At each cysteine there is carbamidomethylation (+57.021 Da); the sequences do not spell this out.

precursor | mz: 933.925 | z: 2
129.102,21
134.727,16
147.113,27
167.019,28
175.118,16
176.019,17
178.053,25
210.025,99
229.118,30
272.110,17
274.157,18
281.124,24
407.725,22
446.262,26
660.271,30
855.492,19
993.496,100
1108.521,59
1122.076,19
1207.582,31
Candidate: ADVENMVDPFDSTAEVK, probability 90%
Calculated mass: 1865.8353 Da
Explained intensity: 50%
Bond coverage: 5 of 16
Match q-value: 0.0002
Protein match: Uncharacterized protein (LtaPh_2706400, A0A640KK59)
Species: Leishmania tarentolae
Annotation: 147.113 = y1 | 446.262 = y4 | 993.496 = y9 | 1108.521 = y10 | 1207.582 = y11 | 660.271 = b6 | 129.102 = y1-H2O | 229.118 = int(VE)

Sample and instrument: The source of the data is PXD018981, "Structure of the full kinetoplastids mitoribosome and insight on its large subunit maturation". Species listed for the study: Leishmania tarentolae and Trypanosoma cruzi cruzi. The proteins had been digested by trypsin. Acquisition details: instrument Q Exactive, fragmentation HCD.